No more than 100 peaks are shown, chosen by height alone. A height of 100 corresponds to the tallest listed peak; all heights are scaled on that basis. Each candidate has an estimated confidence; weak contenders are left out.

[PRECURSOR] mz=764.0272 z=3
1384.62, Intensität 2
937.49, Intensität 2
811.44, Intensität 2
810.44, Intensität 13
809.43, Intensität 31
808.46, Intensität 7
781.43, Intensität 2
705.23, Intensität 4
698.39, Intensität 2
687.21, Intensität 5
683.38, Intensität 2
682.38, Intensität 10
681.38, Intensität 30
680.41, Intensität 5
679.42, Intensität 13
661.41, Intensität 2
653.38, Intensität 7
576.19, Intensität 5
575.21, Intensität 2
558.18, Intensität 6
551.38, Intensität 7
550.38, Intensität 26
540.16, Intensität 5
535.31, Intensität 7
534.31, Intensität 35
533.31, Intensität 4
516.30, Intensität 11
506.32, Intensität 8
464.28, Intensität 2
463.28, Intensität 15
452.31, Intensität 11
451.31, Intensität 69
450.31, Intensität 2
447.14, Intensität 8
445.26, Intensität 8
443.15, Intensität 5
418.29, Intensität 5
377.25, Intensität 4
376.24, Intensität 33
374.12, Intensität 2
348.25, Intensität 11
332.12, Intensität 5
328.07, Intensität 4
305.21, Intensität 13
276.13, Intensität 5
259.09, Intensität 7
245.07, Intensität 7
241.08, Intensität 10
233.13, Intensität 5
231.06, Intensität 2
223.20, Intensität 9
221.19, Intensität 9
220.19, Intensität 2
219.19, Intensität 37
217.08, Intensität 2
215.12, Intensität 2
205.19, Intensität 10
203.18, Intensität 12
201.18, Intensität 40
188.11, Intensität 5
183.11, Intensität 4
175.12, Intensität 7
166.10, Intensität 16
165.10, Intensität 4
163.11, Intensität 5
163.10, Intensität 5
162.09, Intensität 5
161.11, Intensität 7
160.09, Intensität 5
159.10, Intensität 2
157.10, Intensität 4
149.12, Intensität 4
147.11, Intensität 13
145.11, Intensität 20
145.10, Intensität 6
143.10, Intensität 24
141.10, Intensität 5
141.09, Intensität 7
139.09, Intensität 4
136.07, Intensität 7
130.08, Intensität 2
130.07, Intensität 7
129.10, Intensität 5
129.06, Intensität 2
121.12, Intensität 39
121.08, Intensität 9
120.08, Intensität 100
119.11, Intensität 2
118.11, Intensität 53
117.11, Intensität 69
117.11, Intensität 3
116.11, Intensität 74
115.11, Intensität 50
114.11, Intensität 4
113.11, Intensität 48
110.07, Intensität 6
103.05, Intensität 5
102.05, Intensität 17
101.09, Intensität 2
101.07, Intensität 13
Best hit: (itraq8)-ASAFQFS(ph)DDEEEVK(itraq8) (confident, 99%)
Chemical formula: C83[13C]14H149N22[15N]2O37P
Calculated monoisotopic mass: 2289.0663 Da
Precursor error: -2.9 ppm
Backbone bonds with an ion: 10 of 13
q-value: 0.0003
Source protein: Eukaryotic translation initiation factor 3 subunit C (eIF3c, A1ZAX1)
Protein's organism: Drosophila melanogaster
Measured neutral mass: 2289.060 Da
Order taken from the database: F6-D9
Identified fragments:
451.31,y1
550.38,y2
679.42,y3
808.46,y4
937.49,y5
376.24,b1
463.28,b2
534.31,b3
681.38,b4
809.43,b5
661.41,y3-H2O
445.26,b2-H2O
516.30,b3-H2O
1384.62,b10-H3PO4
348.25,a1
506.32,a3
653.38,a4
374.12,internal-DEE
101.07,immonium Q
102.05,immonium E
305.21,intact tag
113.11,reporter ion
114.11,reporter ion
115.11,reporter ion
116.11,reporter ion
117.11,reporter ion
117.11,reporter ion
118.11,reporter ion
119.11,reporter ion
121.12,reporter ion
377.25,b1 isotope
452.31,y1 isotope
464.28,b2 isotope
535.31,b3 isotope
551.38,y2 isotope
682.38,b4 isotope
683.38,b4 2nd isotope
810.44,b5 isotope
811.44,b5 2nd isotope

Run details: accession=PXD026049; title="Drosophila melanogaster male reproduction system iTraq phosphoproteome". The sample derives from Drosophila melanogaster. The sample: material: male reproductive system (testis, accessory gland, ejaculatory duct, ejaculatory bulb); extract: TiO2 phosphopeptide enrichment; mixed conditions: Wolbachia wMel-infected and uninfected males, 3 replicates each. The protein sample was treated with trypsin for digestion. Mass spectrometer Q Exactive HF, fragmentation HCD.